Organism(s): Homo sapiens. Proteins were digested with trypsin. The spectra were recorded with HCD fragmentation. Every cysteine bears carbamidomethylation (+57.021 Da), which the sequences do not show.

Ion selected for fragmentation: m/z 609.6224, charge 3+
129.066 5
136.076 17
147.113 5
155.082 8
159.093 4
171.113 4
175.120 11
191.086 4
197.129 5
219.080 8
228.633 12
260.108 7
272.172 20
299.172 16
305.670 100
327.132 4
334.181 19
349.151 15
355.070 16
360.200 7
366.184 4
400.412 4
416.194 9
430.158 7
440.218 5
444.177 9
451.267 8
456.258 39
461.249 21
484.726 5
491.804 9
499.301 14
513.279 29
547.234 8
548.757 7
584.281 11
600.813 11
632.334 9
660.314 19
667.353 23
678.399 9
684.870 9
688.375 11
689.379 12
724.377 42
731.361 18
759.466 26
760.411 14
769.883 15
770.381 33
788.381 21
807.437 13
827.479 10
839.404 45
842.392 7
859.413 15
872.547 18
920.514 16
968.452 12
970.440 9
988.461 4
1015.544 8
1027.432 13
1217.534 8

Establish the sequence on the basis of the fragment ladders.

Precursor record: m/z 609.6224 | charge 3+ | neutral mass 1825.845 Da.

y ladder as read from the C-terminus, with water plus a proton (19.018) as the base:
y1 175.120: +156.102 = R
y2 272.172: +97.052 = P
y4 456.258: +184.086 = a gap consistent with P + S
y5 513.279: +57.021 = G
y7 667.353: +154.074 = a gap consistent with G + P
y8 724.377: +57.024 = G
y9 839.404: +115.027 = D
y10 968.452: +129.048 = E
The whole peptide (MH+) lies 858.40 above the last y ion, matching residues not identified by this step

b series, N-terminal end first, starting from the mass of a proton (1.007):
b? 416.194: +415.187 = residues not identified by this step
b? 547.234: +131.040 = M
b? 660.314: +113.080 = L/I
b? 731.361: +71.047 = A
b? 788.381: +57.020 = G
b? 859.413: +71.032 = A
b? 988.461: +129.048 = E
b? 1217.534: +229.073 = a gap consistent with D + N

Across the two ladders, b 1217.534 to the complement of y 667.353: 57.03 = G
Across the two ladders, b 1217.534 to the complement of y 513.279: 97.05 = P

These singly charged ions give only part of the sequence: [415.187 Da]MLAGAEDGGPG[184.086 Da]PR. Any L could be I.

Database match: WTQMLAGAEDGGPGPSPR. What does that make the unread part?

The gap of 415.187 is WTQ, calculated 415.186.
The gap of 184.086 is PS, calculated 184.085.
Total: 1825.842 Da calculated, 1825.845 Da from the precursor.

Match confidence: high, 99%
Peak identities: internal AG = 129.066, internal GP = 155.082, Imm-W = 159.093, y1 = 175.120, y4²⁺ = 228.633, internal QM = 260.108, y2 = 272.172, y6²⁺ = 305.670, internal DGGP = 327.132, y7²⁺ = 334.181, b3 = 416.194, y4 = 456.258, y10²⁺ = 484.726, y5 = 513.279, b4 = 547.234, y12²⁺ = 548.757, y13²⁺ = 584.281, b5 = 660.314, y7 = 667.353, y8 = 724.377, b6 = 731.361, b7 = 788.381, y9 = 839.404, b8-NH3 = 842.392, b8 = 859.413, y10 = 968.452, b9-H2O = 970.440, b9 = 988.461, b12 = 1217.534